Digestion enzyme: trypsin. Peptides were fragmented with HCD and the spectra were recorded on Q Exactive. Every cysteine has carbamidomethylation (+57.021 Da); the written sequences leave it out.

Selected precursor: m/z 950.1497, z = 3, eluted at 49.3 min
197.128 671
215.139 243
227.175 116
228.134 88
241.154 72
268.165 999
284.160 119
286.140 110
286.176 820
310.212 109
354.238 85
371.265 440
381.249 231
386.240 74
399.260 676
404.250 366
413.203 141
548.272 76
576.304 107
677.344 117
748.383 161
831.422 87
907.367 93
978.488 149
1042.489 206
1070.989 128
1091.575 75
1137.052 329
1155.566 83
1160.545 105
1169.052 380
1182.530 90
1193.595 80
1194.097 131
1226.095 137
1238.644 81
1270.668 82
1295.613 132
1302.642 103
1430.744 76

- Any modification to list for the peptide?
  Yes. Mods: oxidation on M18.

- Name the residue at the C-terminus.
  It is lysine (K).

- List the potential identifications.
  ITAILPVSEYSEDKFIFM[+15.9949]ATGDGTVK, secure

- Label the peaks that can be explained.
  197.128: b2-H2O, 215.139: b2, 227.175: internal IL, 268.165: b3-H2O, 284.160: internal PVS, 286.176: b3, 310.212: internal LPV, 371.265: a4, 381.249: b4-H2O, 386.240: y4-H2O, 399.260: b4, 404.250: y4, 413.203: internal PVSE, 576.304: y6, 677.344: y7, 748.383: y8, 831.422: y9-CH4SO, 978.488: y10-CH4SO, 1042.489: y10, 1070.989: y19^2, 1091.575: y11-CH4SO, 1137.052: y21-CH4SO^2, 1155.566: y11, 1160.545: y21-NH3^2, 1169.052: y21^2, 1238.644: y12-CH4SO, 1302.642: y12, 1430.744: y13